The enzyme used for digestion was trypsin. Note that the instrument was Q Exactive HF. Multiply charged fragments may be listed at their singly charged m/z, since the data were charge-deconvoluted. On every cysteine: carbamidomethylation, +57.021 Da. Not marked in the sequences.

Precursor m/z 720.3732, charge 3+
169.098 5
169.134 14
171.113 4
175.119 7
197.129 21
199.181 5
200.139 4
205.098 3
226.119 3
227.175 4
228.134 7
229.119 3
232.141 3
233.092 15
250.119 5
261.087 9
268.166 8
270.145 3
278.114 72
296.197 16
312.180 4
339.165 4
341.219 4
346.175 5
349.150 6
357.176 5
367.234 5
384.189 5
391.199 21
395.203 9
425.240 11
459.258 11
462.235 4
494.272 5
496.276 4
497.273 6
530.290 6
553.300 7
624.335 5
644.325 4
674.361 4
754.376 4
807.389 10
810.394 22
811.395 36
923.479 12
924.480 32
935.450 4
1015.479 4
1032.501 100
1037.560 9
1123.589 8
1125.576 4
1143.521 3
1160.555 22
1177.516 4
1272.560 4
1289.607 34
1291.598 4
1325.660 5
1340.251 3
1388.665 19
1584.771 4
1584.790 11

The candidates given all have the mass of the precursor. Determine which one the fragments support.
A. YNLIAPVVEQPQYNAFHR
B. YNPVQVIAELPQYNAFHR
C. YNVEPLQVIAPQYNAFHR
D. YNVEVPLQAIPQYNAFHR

A, which is YNLIAPVVEQPQYNAFHR.

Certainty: confident, 99%
Fragment annotation: 169.098 internal AP; 169.134 internal PV-CO; 175.119 y1; 197.129 internal PV; 199.181 internal LI-CO; 200.139 internal NL-CO; 226.119 internal QP; 227.175 internal LI; 228.134 internal NL; 229.119 internal VE; 250.119 a2; 261.087 b2-NH3; 268.166 internal APV; 278.114 b2; 296.197 internal PVV; 312.180 y2; 339.165 internal VEQ-H2O; 341.219 internal NLI; 349.150 internal YNA; 357.176 internal VEQ; 367.234 internal APVV; 391.199 b3; 425.240 internal PVVE; 530.290 y4; 553.300 internal PVVEQ; 644.325 y5; 807.389 y6; 935.450 y7; 1015.479 y8-NH3; 1032.501 y8; 1143.521 y9-NH3; 1160.555 y9; 1272.560 y10-NH3; 1289.607 y10; 1388.665 y11; 1584.790 y13